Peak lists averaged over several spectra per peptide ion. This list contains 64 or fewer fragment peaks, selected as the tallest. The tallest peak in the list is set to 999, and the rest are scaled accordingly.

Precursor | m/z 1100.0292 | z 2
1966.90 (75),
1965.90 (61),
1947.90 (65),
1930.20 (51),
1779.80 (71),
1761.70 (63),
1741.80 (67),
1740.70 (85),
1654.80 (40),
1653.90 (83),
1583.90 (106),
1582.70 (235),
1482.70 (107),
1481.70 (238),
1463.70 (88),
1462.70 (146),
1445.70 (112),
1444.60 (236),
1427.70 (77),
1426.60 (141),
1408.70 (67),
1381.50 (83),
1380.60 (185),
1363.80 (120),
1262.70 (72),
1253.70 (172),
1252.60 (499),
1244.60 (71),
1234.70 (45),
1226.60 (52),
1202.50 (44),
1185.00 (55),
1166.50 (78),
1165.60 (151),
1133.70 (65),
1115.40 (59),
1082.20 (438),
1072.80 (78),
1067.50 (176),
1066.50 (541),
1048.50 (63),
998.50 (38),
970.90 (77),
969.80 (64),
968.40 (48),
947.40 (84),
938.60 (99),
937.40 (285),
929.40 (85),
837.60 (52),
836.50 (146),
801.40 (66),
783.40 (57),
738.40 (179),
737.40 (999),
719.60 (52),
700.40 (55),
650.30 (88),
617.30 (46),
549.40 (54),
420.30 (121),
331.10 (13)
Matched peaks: 737.40 -> y7, 1066.50 -> y10, 1252.60 -> y12, 937.40 -> y9, 1481.70 -> y14, 1444.60 -> b14-H2O, 1582.70 -> y15, 1380.60 -> y13, 738.40 -> y7 iso1, 1067.50 -> y10 iso1, 1253.70 -> y12 iso1, 1165.60 -> y11, 836.50 -> y8, 1462.70 -> b14, 420.30 -> y4, 1363.80 -> b13 or y13-NH3, 1482.70 -> y14 iso1, 938.60 -> y9 iso1, 650.30 -> y6, 1463.70 -> b14 iso1, 929.40 -> b9-H2O, 1740.70 -> y17, 947.40 -> b9, 1653.90 -> y16, 1381.50 -> y13 iso1, 1166.50 -> y11 iso1, 1966.90 -> b19 iso1, 1262.70 -> b12, 1779.80 -> b17, 1244.60 -> b12-H2O, 1741.80 -> y17 iso1, 801.40 -> b8-H2O, 1133.70 -> b11, 1947.90 -> b19-H2O, 1048.50 -> y10-H2O, 1761.70 -> b17-H2O, 1965.90 -> b19, 1115.40 -> b11-H2O, 700.40 -> b7-H2O, 549.40 -> y5, 837.60 -> y8 iso1, 617.30 -> b6, 1654.80 -> y16 iso1
Peptide: LESESATTQSVETVSTESVSK
Chance of being right: 0.99
Modifications: none
Elemental formula: C89H151N23O41
Share of listed intensity explained: 80%
Backbone bonds with an ion: 15 of 20
Organism: Schizosaccharomyces pombe
Order not shown by the fragments: L1-E4, S18-V19, S20-K21

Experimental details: Sample organism: Schizosaccharomyces pombe. The peptide ions were fragmented by CID. Fragment m/z values are accurate only to about 0.5.